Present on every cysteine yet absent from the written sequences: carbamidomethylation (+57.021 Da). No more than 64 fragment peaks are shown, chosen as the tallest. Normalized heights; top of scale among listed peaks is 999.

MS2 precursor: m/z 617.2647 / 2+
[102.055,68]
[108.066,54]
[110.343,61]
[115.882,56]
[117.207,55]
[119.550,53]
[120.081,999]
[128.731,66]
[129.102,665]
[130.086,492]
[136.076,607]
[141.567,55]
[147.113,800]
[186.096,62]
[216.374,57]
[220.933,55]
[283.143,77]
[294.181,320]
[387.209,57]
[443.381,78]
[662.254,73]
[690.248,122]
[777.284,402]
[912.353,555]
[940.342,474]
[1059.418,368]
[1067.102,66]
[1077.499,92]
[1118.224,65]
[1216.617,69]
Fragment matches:
147.11 → y1
294.18 → y2
690.25 → b5
777.28 → b6
940.34 → b7
129.10 → y1-18
130.09 → y1-17
662.25 → a5
912.35 → a7
102.06 → immonium E
120.08 → immonium F
136.08 → immonium Y
Likeliest peptide: DRECESYFK
Match confidence: 0.99
Close rivals: none in contention
Mods: only the fixed ones
Precursor mass error: +1.3 ppm
Matched intensity: 79%
Backbone bonds with an ion: 4 of 8
Observed mass: 1232.515 Da
Residues the ladder does not order: D1-E5

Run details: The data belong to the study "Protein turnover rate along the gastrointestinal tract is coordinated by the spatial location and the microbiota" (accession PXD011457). The sample was obtained from Mus musculus. The sample: fraction: SAX fraction pH 3. Digest: trypsin. Note that fragmentation was by HCD.